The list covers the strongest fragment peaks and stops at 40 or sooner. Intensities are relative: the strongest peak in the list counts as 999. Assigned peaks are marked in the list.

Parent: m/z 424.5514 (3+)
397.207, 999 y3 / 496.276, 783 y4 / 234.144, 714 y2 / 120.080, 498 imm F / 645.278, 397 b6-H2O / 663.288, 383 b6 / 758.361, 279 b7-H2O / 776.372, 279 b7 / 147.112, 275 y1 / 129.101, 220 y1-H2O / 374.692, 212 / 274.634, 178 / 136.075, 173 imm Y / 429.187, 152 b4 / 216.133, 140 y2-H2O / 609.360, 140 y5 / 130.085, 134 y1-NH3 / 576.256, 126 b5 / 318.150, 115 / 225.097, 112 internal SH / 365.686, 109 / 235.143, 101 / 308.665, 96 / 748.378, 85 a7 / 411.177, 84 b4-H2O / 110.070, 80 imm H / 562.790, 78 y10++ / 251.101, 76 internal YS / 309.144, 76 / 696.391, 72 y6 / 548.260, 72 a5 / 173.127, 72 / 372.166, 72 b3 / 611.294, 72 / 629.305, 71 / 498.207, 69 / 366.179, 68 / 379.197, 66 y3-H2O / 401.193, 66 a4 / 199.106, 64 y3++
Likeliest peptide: FSHGFSLVYSK, probability 0.99
Modified residues: none
Formula: C61H86N14O16
Error: -1.8 ppm
Bond coverage: 9 of 10
Peptide ends: one end was not made by the enzyme
Residues whose order the peaks leave open: S2-H3

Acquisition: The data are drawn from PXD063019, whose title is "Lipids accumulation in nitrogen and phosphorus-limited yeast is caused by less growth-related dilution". The study covers Yarrowia lipolytica and Rhodotorula toruloides. The sample: strain: IFO0880; material: cells; method: label-free data-dependent acquisition, Orbitrap Fusion Lumos. Protease used: trypsin. Precursor fragmentation: HCD.